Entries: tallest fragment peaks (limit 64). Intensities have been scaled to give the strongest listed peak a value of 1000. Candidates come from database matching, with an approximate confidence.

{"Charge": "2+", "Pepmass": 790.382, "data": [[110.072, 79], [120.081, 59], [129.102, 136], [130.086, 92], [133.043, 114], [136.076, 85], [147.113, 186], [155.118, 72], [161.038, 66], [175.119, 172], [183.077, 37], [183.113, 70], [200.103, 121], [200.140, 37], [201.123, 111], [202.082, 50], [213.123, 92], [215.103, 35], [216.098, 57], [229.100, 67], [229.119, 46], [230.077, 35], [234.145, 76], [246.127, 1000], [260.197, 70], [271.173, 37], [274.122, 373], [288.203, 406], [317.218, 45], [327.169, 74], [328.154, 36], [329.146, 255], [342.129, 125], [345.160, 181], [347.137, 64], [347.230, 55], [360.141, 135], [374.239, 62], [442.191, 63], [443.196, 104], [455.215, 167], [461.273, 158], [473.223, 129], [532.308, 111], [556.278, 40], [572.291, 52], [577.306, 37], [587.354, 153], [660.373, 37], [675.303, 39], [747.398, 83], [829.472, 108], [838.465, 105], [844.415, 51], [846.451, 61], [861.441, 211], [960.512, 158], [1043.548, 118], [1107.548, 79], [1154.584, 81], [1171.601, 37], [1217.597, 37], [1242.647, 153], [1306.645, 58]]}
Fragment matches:
  129.10 y1-H2O
  130.09 y1-NH3
  133.04 a1
  147.11 y1
  200.10 int. AQ
  202.08 int. NS
  216.10 int. SQ
  246.13 a2
  260.20 y2
  274.12 b2
  345.16 b3
  347.14 int. AQM(ox)
  374.24 y3
  461.27 y4
  473.22 b4
  532.31 y5
  660.37 y6
  747.40 y7
  844.42 y8-NH3
  861.44 y8
  960.51 y9
  1043.55 y10-CH4SO
  1107.55 y10
  1171.60 y11-CH4SO
  1217.60 y11-H2O
  1242.65 y12-CH4SO
  1306.65 y12
Peptide: C(cam)IAQM(ox)VNSQASNIK [0.99]
Formula: C63H110N20O23S2; Theoretical neutral mass: 1578.7494 Da; Cleavages seen: 12 of 13; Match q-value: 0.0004; Protein: Brefeldin A-inhibited guanine nucleotide-exchange protein 1 isoform X1 (LOC118272918, A0A2H1V359); Order not fixed by the main ion series: C1-I2

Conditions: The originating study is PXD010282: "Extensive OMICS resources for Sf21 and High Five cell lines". The study's record names Spodoptera frugiperda and Trichoplusia ni. Sample conditions: strain: Sf21; material: cells; extract: tryptic peptides, high pH reversed-phase prefractionated; method: MaxQuant Andromeda peak list, HCD FTMS. Digestion protease: trypsin. These are deconvoluted peaks, so an ion of higher charge, the precursor included, can appear at its 1+ m/z.